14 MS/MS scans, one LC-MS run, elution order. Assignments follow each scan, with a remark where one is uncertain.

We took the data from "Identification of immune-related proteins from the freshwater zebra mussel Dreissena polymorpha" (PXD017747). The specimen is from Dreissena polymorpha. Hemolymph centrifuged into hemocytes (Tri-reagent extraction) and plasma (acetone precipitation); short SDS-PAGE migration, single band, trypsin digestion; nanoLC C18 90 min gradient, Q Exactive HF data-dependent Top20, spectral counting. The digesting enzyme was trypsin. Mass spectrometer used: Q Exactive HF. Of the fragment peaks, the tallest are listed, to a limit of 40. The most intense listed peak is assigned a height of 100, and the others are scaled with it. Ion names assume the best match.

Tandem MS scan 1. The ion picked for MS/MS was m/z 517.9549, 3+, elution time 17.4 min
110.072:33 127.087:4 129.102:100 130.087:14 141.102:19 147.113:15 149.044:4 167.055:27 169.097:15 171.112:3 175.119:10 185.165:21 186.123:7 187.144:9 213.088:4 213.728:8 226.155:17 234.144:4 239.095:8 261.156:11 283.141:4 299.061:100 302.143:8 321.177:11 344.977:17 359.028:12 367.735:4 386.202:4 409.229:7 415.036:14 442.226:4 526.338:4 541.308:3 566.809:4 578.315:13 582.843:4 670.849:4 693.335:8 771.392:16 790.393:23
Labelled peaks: y1 147.113; y2 234.144; y3 321.177; y6 578.315; y7 693.335; y8 790.393; b4 526.338; b10 2+ 566.809; y1-H2O 129.102; y1-NH3 130.087; a2 185.165; imm. H 110.072
Suggested sequence: VLK[Carbamidomethyl]QVHPDTGVSSK [30%] / [Carbamidomethyl]-VLKQVHPDTGVSSK [30%] / VLKQVH[Carbamidomethyl]PDTGVSSK [10%]
Same sequence; the site is what is uncertain.

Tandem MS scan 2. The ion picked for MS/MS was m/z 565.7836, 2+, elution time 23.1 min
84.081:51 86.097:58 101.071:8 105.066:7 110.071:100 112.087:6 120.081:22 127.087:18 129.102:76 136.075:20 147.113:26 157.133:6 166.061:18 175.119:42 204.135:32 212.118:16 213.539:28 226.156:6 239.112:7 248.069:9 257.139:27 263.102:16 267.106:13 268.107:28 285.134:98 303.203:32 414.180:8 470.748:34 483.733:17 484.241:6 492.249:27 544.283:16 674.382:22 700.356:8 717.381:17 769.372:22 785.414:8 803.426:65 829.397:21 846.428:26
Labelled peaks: y1 175.119; y5 717.381; y6 846.428; y7 2+ 492.249; b2 285.134; b3 414.180; y5-NH3 700.356; y6-NH3 829.397; y7-NH3 2+ 483.733; a2 257.139; internal HE-CO 239.112; internal HE 267.106; imm. L/I 86.097; imm. H 110.071; imm. R-NH3 112.087; imm. F 120.081
Suggested sequence: FHEEEIK[Carbamyl]R [85%]
Matched intensity: 47%
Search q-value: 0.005

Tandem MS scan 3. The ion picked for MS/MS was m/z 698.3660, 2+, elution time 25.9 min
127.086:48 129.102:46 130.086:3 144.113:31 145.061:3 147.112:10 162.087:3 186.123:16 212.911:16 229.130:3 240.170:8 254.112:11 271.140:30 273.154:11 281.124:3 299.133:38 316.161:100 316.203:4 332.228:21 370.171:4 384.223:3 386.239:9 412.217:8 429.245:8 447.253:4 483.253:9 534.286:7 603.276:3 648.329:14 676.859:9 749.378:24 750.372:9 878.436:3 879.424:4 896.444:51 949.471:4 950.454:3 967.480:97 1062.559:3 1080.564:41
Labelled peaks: y1 147.112; y3 332.228; y4 447.253; y5 534.286; y6 648.329; y7 749.378; y8 896.444; y9 967.480; y10 1080.564; b2 145.061; b3 316.161; b4 429.245; b9 949.471; y1-H2O 129.102; y1-NH3 130.086; y8-H2O 878.436; y8-NH3 879.424; y9-NH3 950.454; y10-H2O 1062.559; b3-NH3 299.133; b4-NH3 412.217; b5-NH3 483.253; internal GK 186.123; internal GK[Carbamyl] 229.130
Suggested sequence: SGK[Carbamyl]IAFTNSDGKK [85%]
Matched intensity: 72%
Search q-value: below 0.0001

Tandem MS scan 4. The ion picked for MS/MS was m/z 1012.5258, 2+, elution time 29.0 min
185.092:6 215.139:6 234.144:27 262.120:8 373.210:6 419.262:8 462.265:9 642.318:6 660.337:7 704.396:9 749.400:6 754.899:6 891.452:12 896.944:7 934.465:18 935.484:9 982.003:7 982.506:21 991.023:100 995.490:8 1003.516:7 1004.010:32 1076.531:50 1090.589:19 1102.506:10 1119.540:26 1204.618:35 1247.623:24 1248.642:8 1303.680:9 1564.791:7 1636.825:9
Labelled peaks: y2 234.144; y4 462.265; y10 934.465; y12 1119.540; y13 1247.623; b2 215.139; b11 1090.589; b13 1204.618; y12-NH3 1102.506; y19-NH3 2+ 896.944; b7-H2O 660.337; p-H2O 2+ 1003.516; p-NH3 2+ 1004.010; internal GGF 262.120
Suggested sequence: LTTTGGFVKGQGGATGEGK[Carbamyl]SK [35%]

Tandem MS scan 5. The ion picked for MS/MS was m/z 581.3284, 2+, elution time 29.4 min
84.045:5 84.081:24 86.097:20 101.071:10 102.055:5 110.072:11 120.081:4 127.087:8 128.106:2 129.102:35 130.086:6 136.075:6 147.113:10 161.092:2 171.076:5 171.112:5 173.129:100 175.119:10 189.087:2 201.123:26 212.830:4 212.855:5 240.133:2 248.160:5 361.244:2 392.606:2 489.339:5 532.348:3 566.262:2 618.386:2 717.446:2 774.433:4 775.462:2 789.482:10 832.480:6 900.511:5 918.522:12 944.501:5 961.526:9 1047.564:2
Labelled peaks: y1 147.113; y2 248.160; y3 361.244; y4 532.348; y7 775.462; y8 832.480; y9 961.526; b2 201.123; y1-H2O 129.102; y1-NH3 130.086; y9-NH3 944.501; a2 173.129; imm. E-H2O 84.045; imm. K-NH3 84.081; imm. L/I 86.097; imm. E 102.055
Suggested sequence: TVEGGSVK[Carbamyl]ITK [75%]

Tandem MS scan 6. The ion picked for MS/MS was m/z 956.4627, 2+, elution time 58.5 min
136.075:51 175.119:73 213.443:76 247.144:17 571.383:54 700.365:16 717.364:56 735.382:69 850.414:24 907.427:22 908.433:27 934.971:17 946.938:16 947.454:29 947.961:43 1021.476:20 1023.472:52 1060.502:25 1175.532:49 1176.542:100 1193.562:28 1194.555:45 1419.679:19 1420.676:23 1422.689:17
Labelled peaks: y1 175.119; y6 735.382; y7 850.414; y10 1193.562; b6 717.364; b9 1060.502; b10 1175.532; b12 1419.679; y10-NH3 1176.542; p-NH3 2+ 946.938; b12 M+1 1420.676
Suggested sequence: FGQRIDEVDDMLTTNR selected as M+2 [90%]
Matched intensity: 50%
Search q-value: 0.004

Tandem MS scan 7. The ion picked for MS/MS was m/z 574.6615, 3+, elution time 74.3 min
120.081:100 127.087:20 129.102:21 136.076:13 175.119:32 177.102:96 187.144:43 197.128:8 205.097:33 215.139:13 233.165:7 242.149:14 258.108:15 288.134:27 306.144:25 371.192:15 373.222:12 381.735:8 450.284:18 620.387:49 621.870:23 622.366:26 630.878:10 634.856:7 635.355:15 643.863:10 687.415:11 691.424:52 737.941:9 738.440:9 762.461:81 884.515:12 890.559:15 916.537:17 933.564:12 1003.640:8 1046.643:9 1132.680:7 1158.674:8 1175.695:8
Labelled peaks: y1 175.119; y3 450.284; y5 620.387; y6 691.424; y7 762.461; y7 2+ 381.735; y8 933.564; y9 1046.643; y10 1175.695; b2 205.097; b3 306.144; y7-NH3 2+ 373.222; y8-NH3 916.537; y11-NH3 2+ 643.863; b3-H2O 288.134; a2 177.102; internal TL-CO 187.144; internal TL-H2O 197.128; internal TL 215.139; internal LQ 242.149; internal QE 258.108; internal LQE 371.192; imm. F 120.081
Suggested sequence: GFTLQELK[Carbamyl]AAGIFKR [60%]

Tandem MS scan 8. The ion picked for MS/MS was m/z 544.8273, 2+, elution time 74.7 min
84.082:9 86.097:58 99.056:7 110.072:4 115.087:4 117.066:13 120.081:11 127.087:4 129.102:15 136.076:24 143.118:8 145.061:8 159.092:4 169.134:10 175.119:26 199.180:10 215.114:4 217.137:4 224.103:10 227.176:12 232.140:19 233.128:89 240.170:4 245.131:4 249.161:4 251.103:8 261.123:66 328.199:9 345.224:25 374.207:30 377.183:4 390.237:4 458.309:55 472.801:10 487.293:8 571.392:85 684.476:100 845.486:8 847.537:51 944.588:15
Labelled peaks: no assignments
Suggested sequence: unassigned

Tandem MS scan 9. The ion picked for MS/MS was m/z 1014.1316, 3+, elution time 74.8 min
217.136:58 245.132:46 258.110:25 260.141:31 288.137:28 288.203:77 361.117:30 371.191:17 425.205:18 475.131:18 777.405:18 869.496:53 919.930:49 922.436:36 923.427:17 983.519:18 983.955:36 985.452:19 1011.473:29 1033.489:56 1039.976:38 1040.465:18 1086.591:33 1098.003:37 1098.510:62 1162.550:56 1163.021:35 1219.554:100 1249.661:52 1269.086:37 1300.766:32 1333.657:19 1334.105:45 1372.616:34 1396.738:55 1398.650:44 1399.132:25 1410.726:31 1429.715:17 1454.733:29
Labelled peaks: y7 922.436; y17 2+ 919.930; y18 2+ 983.955; y19 2+ 1033.489; y20 2+ 1098.003; y21 2+ 1162.550; y22 2+ 1219.554; y23 2+ 1269.086; b2 245.132; a2 217.136; y20 2+ M+1 1098.510
Suggested sequence: LMEEVNEEVQAEMAAGSAIDETEMTRR selected as M+1 [90%]
Matched intensity: 39%
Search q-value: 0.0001

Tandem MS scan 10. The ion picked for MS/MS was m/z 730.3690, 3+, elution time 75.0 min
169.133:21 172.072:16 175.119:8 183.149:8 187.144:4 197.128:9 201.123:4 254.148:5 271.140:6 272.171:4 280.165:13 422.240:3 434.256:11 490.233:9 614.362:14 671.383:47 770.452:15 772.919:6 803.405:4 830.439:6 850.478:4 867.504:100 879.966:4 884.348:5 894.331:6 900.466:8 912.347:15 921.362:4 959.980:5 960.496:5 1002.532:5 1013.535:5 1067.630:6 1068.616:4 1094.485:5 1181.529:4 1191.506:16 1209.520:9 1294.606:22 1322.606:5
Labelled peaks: y1 175.119; y6 614.362; y7 671.383; y8 770.452; y9 867.504; y9 2+ 434.256; y11 1067.630; y17 2+ 830.439; y18 2+ 879.966; y19 2+ 959.980; b2 172.072; b3 271.140; b9 912.347; b12 1209.520; b13 1322.606; y9-NH3 850.478; b9-H2O 894.331; b12-H2O 1191.506; a12 1181.529; a13 1294.606; internal PV-CO 169.133; internal PV 197.128; internal IS 201.123; internal PVG 254.148; internal PVGPA 422.240
Suggested sequence: GNVC[Carbamidomethyl]VDTGSPISIPVGPATLGR with a sodium ion in place of a proton (+21.982 Da) (unlocalised) [90%]

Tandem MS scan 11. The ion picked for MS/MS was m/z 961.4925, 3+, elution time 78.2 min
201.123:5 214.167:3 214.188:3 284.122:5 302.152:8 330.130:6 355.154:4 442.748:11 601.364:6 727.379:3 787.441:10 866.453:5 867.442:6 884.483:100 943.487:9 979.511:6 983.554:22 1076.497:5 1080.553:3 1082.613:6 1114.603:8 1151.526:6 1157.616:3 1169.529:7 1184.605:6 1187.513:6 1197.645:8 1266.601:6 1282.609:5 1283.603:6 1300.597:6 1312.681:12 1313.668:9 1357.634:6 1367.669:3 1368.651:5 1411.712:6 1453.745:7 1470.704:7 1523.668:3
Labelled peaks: y5 601.364; y7 787.441; y8 884.483; y8 2+ 442.748; y9 983.554; y10 1082.613; y11 1197.645; y12 1312.681; b3 302.152; b11 1187.513; b12 1300.597; b13 1357.634; b14 1470.704; y8-NH3 867.442; b12-H2O 1282.609; internal SI 201.123; internal PGE 284.122; internal VDD 330.130; b12-H2O M+1 1283.603
Suggested sequence: GLMMTTEQAHSIGLVDDVVPGEAILER selected as M+1 [90%]
Matched intensity: 68%
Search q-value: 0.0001

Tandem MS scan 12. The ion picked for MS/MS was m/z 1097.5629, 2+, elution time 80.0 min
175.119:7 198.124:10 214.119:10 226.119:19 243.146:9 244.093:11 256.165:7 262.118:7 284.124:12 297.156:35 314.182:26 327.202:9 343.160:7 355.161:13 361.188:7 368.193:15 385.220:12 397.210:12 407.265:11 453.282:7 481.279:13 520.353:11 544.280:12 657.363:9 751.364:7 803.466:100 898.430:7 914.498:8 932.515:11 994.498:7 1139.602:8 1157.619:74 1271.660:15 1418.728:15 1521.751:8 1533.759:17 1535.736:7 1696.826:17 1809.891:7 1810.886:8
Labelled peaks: y3 407.265; y4 520.353; y7 803.466; y8 932.515; y10 1157.619; y11 1271.660; y12 1418.728; y13 1533.759; y14 1696.826; y15 1809.891; b2 243.146; b3 314.182; b4 385.220; y8-H2O 914.498; y10-H2O 1139.602; b2-NH3 226.119; b3-NH3 297.156; b4-NH3 368.193; b5-NH3 481.279; internal AAA 214.119; internal AAL 256.165; internal FN 262.118; internal EPG 284.124; internal AAAL 327.202; internal PQE 355.161; internal PGEL 397.210; internal PGELF 544.280; internal PGELFL 657.363; y15 M+1 1810.886
Suggested sequence: K[Carbamyl]AAALYDFNPQEPGELFLK [85%]
Matched intensity: 86%

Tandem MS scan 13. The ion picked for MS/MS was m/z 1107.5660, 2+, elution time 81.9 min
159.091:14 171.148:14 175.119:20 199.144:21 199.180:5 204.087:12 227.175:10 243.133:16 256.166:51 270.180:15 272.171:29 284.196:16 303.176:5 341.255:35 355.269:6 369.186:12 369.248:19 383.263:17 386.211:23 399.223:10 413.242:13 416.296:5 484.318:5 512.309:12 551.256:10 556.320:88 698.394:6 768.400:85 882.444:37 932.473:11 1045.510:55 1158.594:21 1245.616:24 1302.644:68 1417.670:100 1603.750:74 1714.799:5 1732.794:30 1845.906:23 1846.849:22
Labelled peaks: y1 175.119; y2 272.171; y3 386.211; y5 556.320; y7 768.400; y8 882.444; y9 1045.510; y10 1158.594; y11 1245.616; y12 1302.644; y13 1417.670; y14 1603.750; y15 1732.794; b2 199.144; b3 256.166; b4 369.248; y3-NH3 369.186; a2 171.148; a4 341.255; internal IL-CO 199.180; internal IL 227.175; internal LE 243.133; internal VGI 270.180; internal GIL 284.196; internal VGIL 383.263; internal GILE 413.242; imm. W 159.091
Suggested sequence: VVGILEWN[Deamidated]GSIYNPDGINPR [99%]
Matched intensity: 87%
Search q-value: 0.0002

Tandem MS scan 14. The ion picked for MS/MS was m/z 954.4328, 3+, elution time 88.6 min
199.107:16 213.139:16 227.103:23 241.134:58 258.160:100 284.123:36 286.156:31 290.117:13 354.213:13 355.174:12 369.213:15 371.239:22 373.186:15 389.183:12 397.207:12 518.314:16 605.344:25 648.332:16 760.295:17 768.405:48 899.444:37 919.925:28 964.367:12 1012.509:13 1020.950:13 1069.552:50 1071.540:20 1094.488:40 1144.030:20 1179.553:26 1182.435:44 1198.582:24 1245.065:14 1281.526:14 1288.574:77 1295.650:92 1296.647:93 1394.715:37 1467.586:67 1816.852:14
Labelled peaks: y3 371.239; y4 518.314; y5 605.344; y6 768.405; y7 899.444; y8 1012.509; y9 1069.552; y10 1198.582; y11 1295.650; y11 2+ 648.332; y12 1394.715; y16 1816.852; y18 2+ 1020.950; y19 2+ 1094.488; y20 2+ 1144.030; y21 2+ 1179.553; y22 2+ 1245.065; y23 2+ 1288.574; b2 286.156; b3 373.186; b13 1467.586; y3-NH3 354.213; b3-H2O 355.174; a2 258.160; internal PE-CO 199.107; internal PE 227.103; internal PEG 284.123; internal SMA 290.117; internal VSMA 389.183; internal PEGL 397.207; y11 M+1 1296.647
Suggested sequence: WVSMAVFSDGSYDVPEGLMYSFPVR with a sodium ion in place of a proton (+21.982 Da) (unlocalised) [90%]